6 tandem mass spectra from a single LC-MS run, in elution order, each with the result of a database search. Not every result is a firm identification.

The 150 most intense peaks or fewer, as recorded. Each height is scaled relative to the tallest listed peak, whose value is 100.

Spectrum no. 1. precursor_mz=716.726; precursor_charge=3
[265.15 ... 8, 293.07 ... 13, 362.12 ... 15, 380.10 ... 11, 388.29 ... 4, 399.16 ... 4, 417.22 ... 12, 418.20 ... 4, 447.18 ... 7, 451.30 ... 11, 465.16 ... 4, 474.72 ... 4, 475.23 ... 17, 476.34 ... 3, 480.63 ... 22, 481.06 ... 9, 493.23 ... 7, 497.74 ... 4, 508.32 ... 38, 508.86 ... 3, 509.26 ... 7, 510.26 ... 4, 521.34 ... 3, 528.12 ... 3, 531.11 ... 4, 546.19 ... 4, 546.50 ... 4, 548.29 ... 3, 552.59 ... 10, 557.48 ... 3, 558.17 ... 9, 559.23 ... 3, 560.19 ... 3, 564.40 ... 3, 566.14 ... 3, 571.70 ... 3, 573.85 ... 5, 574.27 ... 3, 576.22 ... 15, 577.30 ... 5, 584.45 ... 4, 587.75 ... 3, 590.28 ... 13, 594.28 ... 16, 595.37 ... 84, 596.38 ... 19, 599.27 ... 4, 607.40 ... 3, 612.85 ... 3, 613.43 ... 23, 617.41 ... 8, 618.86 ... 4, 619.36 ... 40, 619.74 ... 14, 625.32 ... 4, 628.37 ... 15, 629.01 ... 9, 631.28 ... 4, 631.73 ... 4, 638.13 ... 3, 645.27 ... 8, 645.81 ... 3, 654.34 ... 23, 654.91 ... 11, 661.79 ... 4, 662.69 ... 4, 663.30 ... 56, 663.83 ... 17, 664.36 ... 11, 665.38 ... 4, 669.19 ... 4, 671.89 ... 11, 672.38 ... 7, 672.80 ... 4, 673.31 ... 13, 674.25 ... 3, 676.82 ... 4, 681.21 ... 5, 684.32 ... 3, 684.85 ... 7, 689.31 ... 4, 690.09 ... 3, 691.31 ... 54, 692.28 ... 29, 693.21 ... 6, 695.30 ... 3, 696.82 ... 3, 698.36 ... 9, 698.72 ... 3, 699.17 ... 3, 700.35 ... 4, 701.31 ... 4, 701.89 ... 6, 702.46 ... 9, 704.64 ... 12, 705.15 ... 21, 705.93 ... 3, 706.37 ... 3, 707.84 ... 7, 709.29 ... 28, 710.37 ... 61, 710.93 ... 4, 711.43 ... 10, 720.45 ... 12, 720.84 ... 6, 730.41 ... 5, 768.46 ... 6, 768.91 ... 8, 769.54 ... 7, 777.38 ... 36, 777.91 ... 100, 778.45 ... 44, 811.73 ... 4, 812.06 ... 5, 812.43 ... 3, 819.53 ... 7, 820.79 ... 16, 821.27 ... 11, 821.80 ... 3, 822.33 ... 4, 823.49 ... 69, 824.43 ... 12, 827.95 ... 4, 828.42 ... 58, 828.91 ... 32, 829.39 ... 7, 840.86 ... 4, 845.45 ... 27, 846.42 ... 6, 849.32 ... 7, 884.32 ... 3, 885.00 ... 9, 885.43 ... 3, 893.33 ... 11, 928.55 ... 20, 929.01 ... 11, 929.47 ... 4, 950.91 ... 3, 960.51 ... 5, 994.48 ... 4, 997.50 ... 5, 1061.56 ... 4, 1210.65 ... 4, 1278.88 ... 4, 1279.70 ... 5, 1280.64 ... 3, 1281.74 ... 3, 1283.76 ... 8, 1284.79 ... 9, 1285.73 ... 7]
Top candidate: YESLTDPSK(tmtpro)LDSGK(tmtpro) - 0.99
PTMs: a TMTpro tag on K9 and a TMTpro tag on K14
Calculated monoisotopic mass: 2147.1607 Da
Stretches of unproven order: Y1-E2
Peak annotations: 265.15 a2+, 293.07 b2+, 362.12 b3-H2O+, 380.10 b3+, 451.30 y1+, 475.23 b4-H2O+, 476.34 b4-H2O+ isotope, 493.23 b4+, 508.32 y2+, 576.22 b5-H2O+, 577.30 b5-H2O+ isotope, 594.28 b5+, 595.37 y3+, 596.38 y3+ isotope, 619.36 y12+++, 628.37 y6++, 654.34 b9-H2O++, 663.30 b9++, 671.89 y7++, 691.31 b6-H2O+, 692.28 b6-H2O+ isotope, 709.29 b6+, 710.37 y4+, 777.38 b11++, 820.79 b12++, 823.49 y5+, 824.43 y5+ isotope, 828.42 y10++, 885.00 y11++, 893.33 b8+, 928.55 y12++

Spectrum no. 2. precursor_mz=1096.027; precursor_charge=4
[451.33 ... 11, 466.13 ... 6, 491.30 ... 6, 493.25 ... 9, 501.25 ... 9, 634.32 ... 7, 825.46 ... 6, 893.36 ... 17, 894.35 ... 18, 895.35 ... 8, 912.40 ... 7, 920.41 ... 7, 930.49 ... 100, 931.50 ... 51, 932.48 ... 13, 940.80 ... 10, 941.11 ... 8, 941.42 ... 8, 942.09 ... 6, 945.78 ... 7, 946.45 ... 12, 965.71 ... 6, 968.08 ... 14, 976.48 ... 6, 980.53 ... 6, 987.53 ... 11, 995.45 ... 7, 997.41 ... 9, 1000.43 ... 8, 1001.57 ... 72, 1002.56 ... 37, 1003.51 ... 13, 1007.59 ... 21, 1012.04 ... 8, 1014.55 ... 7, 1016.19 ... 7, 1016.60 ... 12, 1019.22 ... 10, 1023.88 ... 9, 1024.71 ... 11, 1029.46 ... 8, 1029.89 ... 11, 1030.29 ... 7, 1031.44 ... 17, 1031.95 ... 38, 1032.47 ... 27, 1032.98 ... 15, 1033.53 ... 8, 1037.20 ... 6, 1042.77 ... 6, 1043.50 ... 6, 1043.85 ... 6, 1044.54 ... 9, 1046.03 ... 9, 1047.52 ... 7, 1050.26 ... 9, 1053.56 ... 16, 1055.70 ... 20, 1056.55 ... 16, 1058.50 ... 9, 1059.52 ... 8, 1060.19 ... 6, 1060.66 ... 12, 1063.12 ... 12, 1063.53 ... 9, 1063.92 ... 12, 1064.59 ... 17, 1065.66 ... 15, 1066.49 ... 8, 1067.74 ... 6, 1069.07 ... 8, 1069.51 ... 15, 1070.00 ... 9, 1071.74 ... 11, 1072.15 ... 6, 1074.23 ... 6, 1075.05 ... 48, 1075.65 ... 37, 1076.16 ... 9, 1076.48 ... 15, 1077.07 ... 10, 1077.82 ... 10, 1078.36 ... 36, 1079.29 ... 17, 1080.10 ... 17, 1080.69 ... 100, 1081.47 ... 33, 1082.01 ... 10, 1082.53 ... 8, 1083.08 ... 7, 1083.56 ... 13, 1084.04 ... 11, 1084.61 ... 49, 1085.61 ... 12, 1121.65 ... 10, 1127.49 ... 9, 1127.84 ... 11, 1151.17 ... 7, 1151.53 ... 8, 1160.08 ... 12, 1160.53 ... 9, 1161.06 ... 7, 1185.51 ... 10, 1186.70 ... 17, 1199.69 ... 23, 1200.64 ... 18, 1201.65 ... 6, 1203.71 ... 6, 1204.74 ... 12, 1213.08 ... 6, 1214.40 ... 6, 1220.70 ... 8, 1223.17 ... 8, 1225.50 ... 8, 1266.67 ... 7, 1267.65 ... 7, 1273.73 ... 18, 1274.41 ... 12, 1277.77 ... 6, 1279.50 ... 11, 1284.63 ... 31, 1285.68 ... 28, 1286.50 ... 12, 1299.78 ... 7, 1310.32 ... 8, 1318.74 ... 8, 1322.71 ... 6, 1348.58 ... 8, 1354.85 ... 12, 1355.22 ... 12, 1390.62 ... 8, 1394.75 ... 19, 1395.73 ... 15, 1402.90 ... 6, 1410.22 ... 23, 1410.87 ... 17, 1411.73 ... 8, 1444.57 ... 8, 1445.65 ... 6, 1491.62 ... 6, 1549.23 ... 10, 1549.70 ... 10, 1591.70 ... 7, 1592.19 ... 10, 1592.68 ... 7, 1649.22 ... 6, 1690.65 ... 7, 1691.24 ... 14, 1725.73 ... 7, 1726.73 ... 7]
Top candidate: (tmtpro)-DAYGNC(cam)VTVC(cam)NM(ox)ENLDPLGIHTGESIVVAPSQTLNDR at M+1 - 0.80 / (tmtpro)-DAYGNC(cam)VTVC(cam)N(deam)M(ox)ENLDPLGIHTGESIVVAPSQTLNDR - 0.05 / other - 0.15
The 1 Da shift has two readings: isotope or deamidation.
Peak annotations (first sequence): 491.30 b2+, 501.25 y9++, 825.46 b5+, 930.49 y8+, 931.50 y8+ isotope, 1001.57 y9+, 1002.56 y9+ isotope, 1083.56 y10-NH3+, 1084.61 b7+, 1085.61 b7+ isotope, 1160.08 y22++, 1185.51 b8+, 1199.69 y11+, 1200.64 y11+ isotope, 1266.67 b9-H2O+, 1273.73 y24++, 1284.63 b9+, 1285.68 b9+ isotope, 1549.23 y28++

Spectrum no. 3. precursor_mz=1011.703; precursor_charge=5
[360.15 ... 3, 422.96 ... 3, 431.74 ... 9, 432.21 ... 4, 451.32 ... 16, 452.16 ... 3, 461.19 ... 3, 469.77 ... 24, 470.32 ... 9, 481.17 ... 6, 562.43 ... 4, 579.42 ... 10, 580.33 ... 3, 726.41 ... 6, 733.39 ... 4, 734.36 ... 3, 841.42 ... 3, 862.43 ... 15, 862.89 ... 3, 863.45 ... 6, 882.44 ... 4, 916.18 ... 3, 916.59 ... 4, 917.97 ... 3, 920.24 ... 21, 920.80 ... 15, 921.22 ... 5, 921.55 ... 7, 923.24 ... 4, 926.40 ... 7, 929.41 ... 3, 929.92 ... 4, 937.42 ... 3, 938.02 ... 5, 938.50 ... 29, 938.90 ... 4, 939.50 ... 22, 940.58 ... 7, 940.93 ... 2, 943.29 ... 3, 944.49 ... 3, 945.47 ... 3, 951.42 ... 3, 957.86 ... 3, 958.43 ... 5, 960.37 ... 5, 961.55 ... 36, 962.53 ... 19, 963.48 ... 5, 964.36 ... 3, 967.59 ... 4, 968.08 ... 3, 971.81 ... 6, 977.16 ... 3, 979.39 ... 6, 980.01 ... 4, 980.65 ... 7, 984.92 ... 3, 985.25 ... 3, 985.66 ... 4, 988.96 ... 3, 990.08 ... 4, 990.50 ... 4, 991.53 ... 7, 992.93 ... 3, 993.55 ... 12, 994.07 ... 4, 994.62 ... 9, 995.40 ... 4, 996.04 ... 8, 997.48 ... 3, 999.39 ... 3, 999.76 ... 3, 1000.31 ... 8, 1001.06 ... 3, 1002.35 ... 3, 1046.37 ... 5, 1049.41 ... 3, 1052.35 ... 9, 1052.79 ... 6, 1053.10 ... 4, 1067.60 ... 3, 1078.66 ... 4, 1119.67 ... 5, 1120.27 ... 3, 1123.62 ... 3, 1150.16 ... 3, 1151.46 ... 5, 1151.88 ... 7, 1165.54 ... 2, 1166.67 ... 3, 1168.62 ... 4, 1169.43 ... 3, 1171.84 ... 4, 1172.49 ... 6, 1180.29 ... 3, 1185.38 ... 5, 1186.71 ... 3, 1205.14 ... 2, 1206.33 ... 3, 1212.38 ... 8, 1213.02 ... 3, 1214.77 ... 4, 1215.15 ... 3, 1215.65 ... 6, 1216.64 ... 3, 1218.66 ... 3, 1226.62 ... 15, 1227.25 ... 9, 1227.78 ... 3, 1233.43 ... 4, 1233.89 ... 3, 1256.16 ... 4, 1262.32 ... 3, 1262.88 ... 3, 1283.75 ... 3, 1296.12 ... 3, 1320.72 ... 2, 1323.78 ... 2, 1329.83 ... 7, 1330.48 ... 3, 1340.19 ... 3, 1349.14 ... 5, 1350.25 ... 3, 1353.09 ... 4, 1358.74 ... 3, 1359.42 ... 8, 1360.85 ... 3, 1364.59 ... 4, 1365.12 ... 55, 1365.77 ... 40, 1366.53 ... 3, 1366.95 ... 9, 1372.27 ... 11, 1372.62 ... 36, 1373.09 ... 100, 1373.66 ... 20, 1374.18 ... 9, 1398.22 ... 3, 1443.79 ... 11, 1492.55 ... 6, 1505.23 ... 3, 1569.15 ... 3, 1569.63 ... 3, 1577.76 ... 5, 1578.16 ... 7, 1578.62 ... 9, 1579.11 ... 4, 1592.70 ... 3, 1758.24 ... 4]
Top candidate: (tmtpro)-EGNQEVPFDVPELWYEDEK(tmtpro)HSLNSSSASTTEPDFQK(tmtpro) at M+2 - 0.90
PTMs: a TMTpro tag on the N-terminus, a TMTpro tag on K19 and a TMTpro tag on K36
Calculated monoisotopic mass: 5051.4770 Da
Stretches of unproven order: E1-Q4, P7-D9, V10-T29
Peak annotations: 431.74 b5++, 451.32 y1+, 452.16 y1+ isotope, 469.77 y5++, 579.42 y2+, 580.33 y2+ isotope, 726.41 y3+, 733.39 b4+, 734.36 b4+ isotope, 841.42 y4+, 862.43 b5+, 938.50 y5+, 961.55 b6+, 962.53 b6+ isotope, 1067.60 y6+, 1168.62 y7+, 1169.43 y7+ isotope, 1227.25 b27-H2O+++ or b27-NH3+++, 1320.72 b9+, 1365.12 y30+++, 1372.62 b31+++

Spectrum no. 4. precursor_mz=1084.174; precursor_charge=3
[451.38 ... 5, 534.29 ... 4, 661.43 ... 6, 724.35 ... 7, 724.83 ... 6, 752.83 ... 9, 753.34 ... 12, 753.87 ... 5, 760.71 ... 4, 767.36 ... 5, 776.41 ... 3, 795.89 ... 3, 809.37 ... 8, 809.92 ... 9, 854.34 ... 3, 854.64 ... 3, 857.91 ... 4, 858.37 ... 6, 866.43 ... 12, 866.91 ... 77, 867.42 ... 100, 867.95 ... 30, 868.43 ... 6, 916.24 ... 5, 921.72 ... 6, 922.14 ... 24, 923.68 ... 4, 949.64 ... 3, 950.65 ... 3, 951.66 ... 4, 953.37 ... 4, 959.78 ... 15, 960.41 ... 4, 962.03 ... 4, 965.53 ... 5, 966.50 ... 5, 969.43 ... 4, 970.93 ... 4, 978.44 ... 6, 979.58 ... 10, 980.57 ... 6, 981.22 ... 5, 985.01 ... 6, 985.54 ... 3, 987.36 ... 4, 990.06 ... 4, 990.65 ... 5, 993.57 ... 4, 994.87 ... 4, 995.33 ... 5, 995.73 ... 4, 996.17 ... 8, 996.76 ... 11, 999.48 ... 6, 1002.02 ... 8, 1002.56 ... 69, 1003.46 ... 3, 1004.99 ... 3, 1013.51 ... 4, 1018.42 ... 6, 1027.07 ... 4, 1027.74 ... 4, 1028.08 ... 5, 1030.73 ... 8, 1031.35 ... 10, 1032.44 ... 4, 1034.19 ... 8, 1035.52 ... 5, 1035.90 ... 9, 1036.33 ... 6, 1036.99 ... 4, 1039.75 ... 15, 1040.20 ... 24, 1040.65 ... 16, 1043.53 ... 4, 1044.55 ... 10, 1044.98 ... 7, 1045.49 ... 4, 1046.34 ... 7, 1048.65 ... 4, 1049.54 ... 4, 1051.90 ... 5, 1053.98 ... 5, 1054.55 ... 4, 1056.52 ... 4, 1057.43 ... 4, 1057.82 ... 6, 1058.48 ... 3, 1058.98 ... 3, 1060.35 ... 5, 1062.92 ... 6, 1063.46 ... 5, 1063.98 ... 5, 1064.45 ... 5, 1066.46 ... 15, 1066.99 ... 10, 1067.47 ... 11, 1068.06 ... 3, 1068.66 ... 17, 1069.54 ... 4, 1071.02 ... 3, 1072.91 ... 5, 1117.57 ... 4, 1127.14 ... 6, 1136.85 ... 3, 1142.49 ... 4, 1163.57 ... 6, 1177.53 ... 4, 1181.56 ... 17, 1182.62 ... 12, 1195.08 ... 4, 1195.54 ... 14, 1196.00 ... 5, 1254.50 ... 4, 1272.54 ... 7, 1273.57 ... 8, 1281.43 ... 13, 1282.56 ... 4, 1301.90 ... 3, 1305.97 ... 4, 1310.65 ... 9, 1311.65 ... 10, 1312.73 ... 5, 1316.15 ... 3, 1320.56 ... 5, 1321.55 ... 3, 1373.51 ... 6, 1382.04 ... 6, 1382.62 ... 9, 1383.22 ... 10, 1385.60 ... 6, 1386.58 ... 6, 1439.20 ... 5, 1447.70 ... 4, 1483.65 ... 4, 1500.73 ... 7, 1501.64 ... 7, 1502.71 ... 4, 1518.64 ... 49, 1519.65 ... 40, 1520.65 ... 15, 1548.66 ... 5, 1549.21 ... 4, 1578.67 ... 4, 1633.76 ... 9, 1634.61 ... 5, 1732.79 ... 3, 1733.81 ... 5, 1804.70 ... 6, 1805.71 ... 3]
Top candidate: (tmtpro)-FWEVISDEHGIDPTGTYHGDSDLQLD - 0.99
PTMs: a TMTpro tag on the N-terminus
Calculated monoisotopic mass: 3249.5063 Da
Specificity: one end was not made by the enzyme
Stretches of unproven order: F1-E3, P13-T14, G15-Y17, G19-D20, S21-D22
Peak annotations: 753.34 b10++, 767.36 b3+, 809.37 b11++, 866.43 b4+, 867.42 b12++, 959.78 b23+++, 979.58 b5+, 980.57 b5+ isotope, 999.48 y9+, 1002.56 b24+++, 1035.90 y19++ or b16-H2O++, 1040.20 b25+++, 1066.46 b6+, 1181.56 b7+, 1182.62 b7+ isotope, 1195.54 b18++, 1281.43 b20++, 1310.65 b8+, 1320.56 y12+, 1321.55 y12+ isotope, 1382.62 b22++, 1447.70 b9+, 1518.64 y14+, 1519.65 y14+ isotope, 1633.76 y15+, 1634.61 y15+ isotope, 1732.79 b12+

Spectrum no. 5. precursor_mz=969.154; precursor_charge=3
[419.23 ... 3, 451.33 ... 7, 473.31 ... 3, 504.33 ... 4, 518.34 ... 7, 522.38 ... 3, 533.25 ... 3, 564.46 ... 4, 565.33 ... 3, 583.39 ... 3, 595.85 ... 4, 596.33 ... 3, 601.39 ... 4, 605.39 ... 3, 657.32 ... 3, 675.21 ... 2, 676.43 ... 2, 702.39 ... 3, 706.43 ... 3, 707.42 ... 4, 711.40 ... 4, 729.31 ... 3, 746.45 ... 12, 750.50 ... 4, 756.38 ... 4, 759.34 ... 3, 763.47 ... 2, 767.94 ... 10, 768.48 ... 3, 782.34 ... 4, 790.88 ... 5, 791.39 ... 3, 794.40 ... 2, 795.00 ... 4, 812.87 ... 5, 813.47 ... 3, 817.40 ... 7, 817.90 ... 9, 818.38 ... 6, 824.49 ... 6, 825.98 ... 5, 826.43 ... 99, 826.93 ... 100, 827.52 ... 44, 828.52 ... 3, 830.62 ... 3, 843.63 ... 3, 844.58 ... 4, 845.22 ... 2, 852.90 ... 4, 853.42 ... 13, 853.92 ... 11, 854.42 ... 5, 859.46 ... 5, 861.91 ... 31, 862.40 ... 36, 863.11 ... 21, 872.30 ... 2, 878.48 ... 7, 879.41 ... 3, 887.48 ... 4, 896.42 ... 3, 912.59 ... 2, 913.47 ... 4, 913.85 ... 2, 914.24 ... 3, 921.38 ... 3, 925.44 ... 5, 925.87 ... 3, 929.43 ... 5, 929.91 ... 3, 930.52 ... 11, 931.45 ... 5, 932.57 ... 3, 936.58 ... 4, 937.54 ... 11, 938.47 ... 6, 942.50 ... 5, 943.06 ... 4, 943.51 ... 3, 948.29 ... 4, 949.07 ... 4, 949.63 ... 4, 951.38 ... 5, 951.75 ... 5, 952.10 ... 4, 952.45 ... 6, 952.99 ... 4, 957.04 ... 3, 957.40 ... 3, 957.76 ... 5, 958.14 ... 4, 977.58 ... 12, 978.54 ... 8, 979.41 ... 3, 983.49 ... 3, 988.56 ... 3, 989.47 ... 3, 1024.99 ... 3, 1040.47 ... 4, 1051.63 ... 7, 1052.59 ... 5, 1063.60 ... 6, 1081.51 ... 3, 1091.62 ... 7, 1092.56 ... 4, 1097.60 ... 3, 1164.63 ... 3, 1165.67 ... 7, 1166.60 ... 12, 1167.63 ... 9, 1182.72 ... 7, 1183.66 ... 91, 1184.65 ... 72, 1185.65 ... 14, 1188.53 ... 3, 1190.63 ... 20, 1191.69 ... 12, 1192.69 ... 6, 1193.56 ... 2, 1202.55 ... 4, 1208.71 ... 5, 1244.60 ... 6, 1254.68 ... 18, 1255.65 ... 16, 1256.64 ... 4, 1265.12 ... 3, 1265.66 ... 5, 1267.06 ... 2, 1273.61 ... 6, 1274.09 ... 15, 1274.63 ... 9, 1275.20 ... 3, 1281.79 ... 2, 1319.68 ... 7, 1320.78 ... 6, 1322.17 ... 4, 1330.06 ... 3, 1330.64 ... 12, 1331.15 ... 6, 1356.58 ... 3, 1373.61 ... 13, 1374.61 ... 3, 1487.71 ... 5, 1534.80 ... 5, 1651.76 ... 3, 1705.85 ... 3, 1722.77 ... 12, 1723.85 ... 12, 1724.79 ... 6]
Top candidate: (tmtpro)-NVSTGDVNVEM(ox)NAAPGVDLTQLLNN - 0.99
PTMs: a TMTpro tag on the N-terminus and oxidation on M11
Calculated monoisotopic mass: 2904.4460 Da
Specificity: one end was not made by the enzyme
Stretches of unproven order: M11-A13, P15-V17, D18-L19
Peak annotations: 419.23 b1+, 473.31 y4+, 518.34 b2+, 601.39 y5+, 605.39 b3+, 702.39 y6+, 706.43 b4+, 746.45 b5-NH3+, 763.47 b5+, 826.43 b13++, 862.40 b14++, 878.48 b6+, 879.41 b6+ isotope, 930.52 y8+, 931.45 y8+ isotope, 977.58 b7+, 978.54 b7+ isotope, 1091.62 b8+, 1092.56 b8+ isotope, 1165.67 y11-H2O+, 1166.60 y11-NH3+, 1167.63 y11-NH3+ isotope, 1183.66 y11+, 1184.65 y11+ isotope, 1190.63 b9+, 1191.69 b9+ isotope, 1254.68 y12+, 1255.65 y12+ isotope, 1274.09 b22++, 1319.68 b10+, 1320.78 b10+ isotope, 1330.64 b23++, 1651.76 b13+, 1722.77 b14+, 1723.85 b14+ isotope

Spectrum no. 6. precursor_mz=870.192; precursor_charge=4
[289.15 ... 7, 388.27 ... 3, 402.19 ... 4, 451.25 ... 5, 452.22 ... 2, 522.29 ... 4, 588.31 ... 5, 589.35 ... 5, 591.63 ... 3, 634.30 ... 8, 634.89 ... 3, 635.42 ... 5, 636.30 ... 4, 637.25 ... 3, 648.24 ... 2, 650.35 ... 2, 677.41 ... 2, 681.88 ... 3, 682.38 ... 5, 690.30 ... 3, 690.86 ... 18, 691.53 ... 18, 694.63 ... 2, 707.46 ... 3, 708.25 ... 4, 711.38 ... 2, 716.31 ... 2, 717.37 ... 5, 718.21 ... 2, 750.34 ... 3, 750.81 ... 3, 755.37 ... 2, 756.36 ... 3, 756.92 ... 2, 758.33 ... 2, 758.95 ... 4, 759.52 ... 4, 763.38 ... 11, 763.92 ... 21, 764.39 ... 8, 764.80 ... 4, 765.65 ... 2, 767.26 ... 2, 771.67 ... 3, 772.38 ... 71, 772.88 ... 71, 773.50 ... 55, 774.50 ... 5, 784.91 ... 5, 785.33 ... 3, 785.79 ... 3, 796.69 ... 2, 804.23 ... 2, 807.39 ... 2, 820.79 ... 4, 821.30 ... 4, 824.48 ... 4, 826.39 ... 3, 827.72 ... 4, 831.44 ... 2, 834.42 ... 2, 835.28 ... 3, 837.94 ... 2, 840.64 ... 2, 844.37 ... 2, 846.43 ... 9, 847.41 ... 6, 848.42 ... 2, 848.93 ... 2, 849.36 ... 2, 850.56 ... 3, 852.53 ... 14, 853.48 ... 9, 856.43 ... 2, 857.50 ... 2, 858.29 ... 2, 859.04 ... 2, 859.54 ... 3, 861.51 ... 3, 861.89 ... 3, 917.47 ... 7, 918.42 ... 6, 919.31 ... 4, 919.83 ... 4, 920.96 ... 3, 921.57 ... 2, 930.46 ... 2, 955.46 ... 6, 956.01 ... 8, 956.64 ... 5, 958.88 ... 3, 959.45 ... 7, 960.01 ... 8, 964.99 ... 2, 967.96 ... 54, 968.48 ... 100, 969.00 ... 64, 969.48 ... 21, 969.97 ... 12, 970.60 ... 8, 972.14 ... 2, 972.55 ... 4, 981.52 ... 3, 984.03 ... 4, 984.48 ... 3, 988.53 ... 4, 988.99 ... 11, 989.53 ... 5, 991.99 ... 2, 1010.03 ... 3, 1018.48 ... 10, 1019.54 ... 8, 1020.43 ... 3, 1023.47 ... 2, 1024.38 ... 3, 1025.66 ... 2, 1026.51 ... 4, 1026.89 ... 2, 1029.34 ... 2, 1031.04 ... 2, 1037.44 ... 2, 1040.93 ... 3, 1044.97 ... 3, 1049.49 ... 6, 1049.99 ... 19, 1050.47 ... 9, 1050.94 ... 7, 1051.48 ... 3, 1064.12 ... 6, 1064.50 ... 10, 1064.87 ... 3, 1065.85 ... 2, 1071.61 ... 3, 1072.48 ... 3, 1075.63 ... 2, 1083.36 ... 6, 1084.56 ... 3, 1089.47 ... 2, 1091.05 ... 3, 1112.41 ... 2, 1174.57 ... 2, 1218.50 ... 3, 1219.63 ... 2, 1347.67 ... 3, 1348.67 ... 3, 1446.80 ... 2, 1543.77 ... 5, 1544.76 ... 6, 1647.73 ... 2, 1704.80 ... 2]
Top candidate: K(tmtpro)SDLFQEDLYPPTAGPDPALTAEEWLGGR - 0.95 / (tmtpro)-KSDLFQEDLYPPTAGPDPALTAEEWLGGR - 0.05
The peaks do not settle the modification site.
PTMs: a TMTpro tag on K1
Calculated monoisotopic mass: 3476.7425 Da
Stretches of unproven order: K1-D8, P11-L20, G27-R29
Peak annotations (first sequence): 289.15 y3+, 402.19 y4+, 588.31 y5+, 634.30 b8++, 690.86 b9++, 717.37 y6+, 718.21 y6+ isotope, 763.38 b10-H2O++, 772.88 b10++, 846.43 y7+, 917.47 y8+, 968.48 y19++, 1018.48 y9+, 1049.99 y20++, 1543.77 b10+, 1544.76 b10+ isotope

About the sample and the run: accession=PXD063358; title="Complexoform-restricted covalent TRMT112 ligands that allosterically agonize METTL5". Sample from Homo sapiens. Recorded for this sample: strain: Ramos; material: cells; extract: streptavidin enrichment of probe-labelled proteins (protein-directed ABPP); method: TMT multiplex, MS3, Orbitrap; multiplexed conditions: DMSO or competitors FWG-1A, FWG-1B, FWG-2A, FWG-2B (50 µM, 3 h) followed by alkyne probes FWG-3A, FWG-3B, FWG-4A, FWG-4B (10 µM, 1 h); fraction: 06. Digestion: trypsin. The technique used to fragment the peptides was CID. Fragment tolerance: 0.5 m/z.